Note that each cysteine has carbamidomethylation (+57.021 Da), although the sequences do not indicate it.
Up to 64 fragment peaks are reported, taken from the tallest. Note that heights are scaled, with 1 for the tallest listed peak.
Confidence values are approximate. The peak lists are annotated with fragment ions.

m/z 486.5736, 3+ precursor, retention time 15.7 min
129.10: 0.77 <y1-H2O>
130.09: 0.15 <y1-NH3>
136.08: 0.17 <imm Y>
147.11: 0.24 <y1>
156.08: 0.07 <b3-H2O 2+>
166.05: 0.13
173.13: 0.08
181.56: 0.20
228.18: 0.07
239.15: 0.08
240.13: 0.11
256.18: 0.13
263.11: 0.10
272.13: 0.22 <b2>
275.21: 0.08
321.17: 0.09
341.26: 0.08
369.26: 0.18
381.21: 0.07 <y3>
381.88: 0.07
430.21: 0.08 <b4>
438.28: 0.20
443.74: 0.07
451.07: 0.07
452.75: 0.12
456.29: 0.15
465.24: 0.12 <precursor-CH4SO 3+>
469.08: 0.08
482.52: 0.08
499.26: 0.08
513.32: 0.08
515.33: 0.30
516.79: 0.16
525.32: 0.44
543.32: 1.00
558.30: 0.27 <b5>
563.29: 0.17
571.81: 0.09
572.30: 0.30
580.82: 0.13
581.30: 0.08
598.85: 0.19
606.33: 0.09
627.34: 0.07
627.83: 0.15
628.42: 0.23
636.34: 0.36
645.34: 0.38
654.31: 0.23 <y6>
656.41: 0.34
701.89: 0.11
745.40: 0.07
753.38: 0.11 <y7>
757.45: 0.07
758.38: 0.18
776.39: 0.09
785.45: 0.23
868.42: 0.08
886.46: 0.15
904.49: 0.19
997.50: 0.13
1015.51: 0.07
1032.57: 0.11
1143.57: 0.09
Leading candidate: RDGTKM[+15.9949]VSADAYK (0.90)
Modified residues: oxidation on M6; Formula: C60H100N18O22S; Calculated monoisotopic mass: 1456.6980 Da; Precursor mass error: +0.6 ppm; Bonds covered: 7 of 12; Taxon: Homo sapiens

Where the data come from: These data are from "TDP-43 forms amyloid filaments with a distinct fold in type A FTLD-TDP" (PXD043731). Organism(s): Homo sapiens. Proteins were subjected to digestion with chymotrypsin. The mass spectrometer used was Orbitrap Eclipse, with HCD as the fragmentation method.